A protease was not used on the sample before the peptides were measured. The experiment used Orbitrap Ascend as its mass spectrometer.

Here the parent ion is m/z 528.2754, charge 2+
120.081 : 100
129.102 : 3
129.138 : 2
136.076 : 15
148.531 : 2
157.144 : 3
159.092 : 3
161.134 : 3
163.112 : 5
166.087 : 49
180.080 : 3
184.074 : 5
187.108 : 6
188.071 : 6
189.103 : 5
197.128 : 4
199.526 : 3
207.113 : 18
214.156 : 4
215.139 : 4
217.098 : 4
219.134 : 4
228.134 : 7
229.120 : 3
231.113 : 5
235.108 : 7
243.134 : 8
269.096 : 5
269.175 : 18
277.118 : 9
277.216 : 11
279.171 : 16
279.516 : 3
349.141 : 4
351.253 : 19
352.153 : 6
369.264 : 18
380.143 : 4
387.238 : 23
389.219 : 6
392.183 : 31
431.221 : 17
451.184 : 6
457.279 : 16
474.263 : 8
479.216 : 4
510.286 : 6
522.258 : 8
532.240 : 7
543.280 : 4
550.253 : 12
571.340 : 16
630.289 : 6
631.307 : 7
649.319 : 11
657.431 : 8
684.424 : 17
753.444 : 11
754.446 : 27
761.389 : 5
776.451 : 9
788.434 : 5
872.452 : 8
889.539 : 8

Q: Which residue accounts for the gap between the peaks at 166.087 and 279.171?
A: Observed difference: 113.084. Matching residue: leucine or isoleucine (L/I). Residue mass: 113.084.

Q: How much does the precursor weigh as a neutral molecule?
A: By the relation M = (m/z − 1.00728) × 2, M is 1054.536 Da.

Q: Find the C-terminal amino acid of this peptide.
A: F (phenylalanine).

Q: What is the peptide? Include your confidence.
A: AYTDVVQLF - 0.99

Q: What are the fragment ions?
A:
immonium F: 120.081
y1: 166.087
a2: 207.113
y2: 279.171
immonium Y: 136.076
b5: 550.253
b6: 649.319
b8-H2O: 872.452
a5: 522.258
b2: 235.108
b5-H2O: 532.240
b6-H2O: 631.307
b4: 451.184
y3-H2O: 389.219
internal YTD: 380.143
internal YTDV: 479.216
b2-H2O: 217.098